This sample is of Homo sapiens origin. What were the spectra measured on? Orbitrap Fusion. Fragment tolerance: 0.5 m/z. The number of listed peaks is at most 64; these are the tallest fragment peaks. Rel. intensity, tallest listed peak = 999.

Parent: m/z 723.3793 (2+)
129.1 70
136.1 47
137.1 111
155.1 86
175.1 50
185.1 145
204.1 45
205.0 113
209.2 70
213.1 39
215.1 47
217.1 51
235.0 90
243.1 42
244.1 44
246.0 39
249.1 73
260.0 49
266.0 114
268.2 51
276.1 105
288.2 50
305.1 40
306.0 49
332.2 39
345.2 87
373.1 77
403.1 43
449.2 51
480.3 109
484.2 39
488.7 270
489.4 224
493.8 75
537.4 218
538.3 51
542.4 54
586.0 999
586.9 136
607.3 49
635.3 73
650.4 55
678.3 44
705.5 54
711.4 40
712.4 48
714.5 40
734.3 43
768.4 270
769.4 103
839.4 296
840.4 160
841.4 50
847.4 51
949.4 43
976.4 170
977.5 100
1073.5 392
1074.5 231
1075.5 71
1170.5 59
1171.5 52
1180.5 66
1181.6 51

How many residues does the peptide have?
Its length is 15 residues.

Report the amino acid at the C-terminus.
Arginine, written R.

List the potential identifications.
{"FGAPPHAGGGIGLER[Label:13C(6)15N(4)]": "very strong"}

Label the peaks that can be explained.
185.1 [y1], 205.0 [b2], 276.1 [b3], 345.2 [a4], 373.1 [b4], 484.2 [y4], 488.7 [y10^2+], 537.4 [y11^2+], 586.0 [y12^2+], 607.3 [b6], 678.3 [b7], 711.4 [y7], 714.5 [p-H2O^2+], 768.4 [y8], 769.4 [y8 isotope], 839.4 [y9], 840.4 [y9 isotope], 976.4 [y10], 977.5 [y10 isotope], 1073.5 [y11], 1074.5 [y11 isotope], 1170.5 [y12], 1171.5 [y12 isotope]

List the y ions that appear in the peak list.
y1, y4, y7, y8, y9, y10, y11 and y12.